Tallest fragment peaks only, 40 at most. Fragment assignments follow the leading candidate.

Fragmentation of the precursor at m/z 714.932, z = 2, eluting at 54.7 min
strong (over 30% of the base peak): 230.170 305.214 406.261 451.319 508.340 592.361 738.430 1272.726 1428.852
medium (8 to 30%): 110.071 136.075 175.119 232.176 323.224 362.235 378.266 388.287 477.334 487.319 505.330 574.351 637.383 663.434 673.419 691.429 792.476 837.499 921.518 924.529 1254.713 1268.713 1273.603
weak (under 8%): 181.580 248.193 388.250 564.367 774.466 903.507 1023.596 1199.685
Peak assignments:
* 305.21 = tag ion
* 378.27 = a1
* 406.26 = b1
* 451.32 = y1
* 477.33 = a2
* 487.32 = b2-H2O
* 505.33 = b2
* 508.34 = y2
* 564.37 = a3
* 574.35 = b3-H2O
* 592.36 = b3
* 637.38 = y3
* 663.43 = a4
* 673.42 = b4-H2O
* 691.43 = b4
* 738.43 = y4
* 774.47 = b5-H2O
* 792.48 = b5
* 837.50 = y5
* 903.51 = b6-H2O
* 921.52 = b6
* 924.53 = y6
* 1023.60 = y7
* 1428.85 = prec
Proposed sequence: (+304.21)-TVSVTEGK(+304.21), 99%
Mods: a TMTpro tag on the N-terminus and a TMTpro tag on K8; Molecular formula: C50[13C]14H111N11[15N]4O20; Calculated mass: 1427.8481 Da; Intensity explained: 63%; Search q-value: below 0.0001; Source protein: Prostaglandin F2 receptor negative regulator (Ptgfrn, Q9WV91); Position in protein: 286-293; Measured neutral mass: 1427.849 Da; Order taken from the database: none

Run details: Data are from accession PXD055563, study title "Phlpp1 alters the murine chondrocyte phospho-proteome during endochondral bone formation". Biological source: Mus musculus. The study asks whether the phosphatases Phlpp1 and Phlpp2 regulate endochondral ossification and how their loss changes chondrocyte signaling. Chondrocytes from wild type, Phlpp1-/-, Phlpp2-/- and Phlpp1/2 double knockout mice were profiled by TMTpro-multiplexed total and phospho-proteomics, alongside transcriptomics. Sample details: material: chondrocytes; extract: total protein (unenriched); fraction: 05. Cleaved with trypsin. Instrument = Orbitrap Fusion Lumos.